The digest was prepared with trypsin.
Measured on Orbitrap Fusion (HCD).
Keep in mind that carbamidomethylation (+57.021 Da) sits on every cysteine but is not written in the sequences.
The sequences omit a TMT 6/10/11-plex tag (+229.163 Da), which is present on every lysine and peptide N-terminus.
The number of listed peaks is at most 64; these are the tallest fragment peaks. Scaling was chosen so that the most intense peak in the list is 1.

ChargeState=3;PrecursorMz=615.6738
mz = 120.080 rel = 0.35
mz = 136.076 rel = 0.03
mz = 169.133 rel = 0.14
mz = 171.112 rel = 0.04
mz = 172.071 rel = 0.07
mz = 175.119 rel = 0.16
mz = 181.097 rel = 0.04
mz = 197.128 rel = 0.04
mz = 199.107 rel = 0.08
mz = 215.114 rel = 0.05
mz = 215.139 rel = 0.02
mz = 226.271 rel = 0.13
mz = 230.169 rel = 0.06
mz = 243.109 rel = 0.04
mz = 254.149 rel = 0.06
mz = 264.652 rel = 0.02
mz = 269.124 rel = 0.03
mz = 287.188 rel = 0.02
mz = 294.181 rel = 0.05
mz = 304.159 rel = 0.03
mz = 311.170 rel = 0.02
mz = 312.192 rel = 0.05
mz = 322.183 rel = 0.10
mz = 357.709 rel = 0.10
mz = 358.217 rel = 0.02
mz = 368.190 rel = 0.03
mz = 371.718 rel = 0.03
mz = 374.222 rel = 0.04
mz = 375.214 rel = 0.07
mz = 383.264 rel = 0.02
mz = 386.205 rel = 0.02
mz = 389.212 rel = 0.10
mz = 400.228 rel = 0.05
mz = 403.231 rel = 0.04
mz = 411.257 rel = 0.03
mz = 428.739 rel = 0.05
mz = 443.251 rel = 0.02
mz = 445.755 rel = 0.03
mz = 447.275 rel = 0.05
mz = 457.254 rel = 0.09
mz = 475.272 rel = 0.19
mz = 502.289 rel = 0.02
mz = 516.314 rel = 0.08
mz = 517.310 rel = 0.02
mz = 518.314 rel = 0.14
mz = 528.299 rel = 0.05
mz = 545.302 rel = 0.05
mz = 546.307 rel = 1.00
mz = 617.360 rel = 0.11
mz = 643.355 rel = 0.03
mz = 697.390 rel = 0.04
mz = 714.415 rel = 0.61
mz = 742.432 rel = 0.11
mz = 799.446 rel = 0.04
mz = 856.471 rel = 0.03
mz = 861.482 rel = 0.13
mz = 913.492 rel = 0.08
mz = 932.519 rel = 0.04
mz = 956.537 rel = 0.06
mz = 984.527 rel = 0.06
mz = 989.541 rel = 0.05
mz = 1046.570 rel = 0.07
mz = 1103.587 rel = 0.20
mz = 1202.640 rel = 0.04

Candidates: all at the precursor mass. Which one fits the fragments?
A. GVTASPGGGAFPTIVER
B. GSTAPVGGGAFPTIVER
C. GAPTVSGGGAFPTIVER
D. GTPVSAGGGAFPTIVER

The answer is GSTAPVGGGAFPTIVER, option B.

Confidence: firm
Fragment assignments:
120.080 → imm F
169.133 → int. PV-28
171.112 → int. PT-28
172.071 → int. GGG
175.119 → y1
181.097 → int. PT-18
197.128 → int. PV
199.107 → int. PT
215.139 → int. TI
230.169 → intact tag
243.109 → int. GGGA
254.149 → int. PVG
287.188 → b1
294.181 → int. PTI-18
304.159 → y2
311.170 → int. PVGG
312.192 → int. PTI
357.709 → y6(2+)
368.190 → int. PVGGG
374.222 → b2
386.205 → y3-17
403.231 → y3
411.257 → int. PTIV
443.251 → int. TIVE
447.275 → a3
457.254 → b3-18
475.272 → b3
516.314 → y4
518.314 → a4
528.299 → b4-18
546.307 → b4
617.360 → y5
643.355 → b5
697.390 → y6-17
714.415 → y6
742.432 → b6
799.446 → b7
856.471 → b8
861.482 → y7
913.492 → b9
932.519 → y8
956.537 → a10
984.527 → b10
989.541 → y9
1046.570 → y10
1103.587 → y11
1202.640 → y12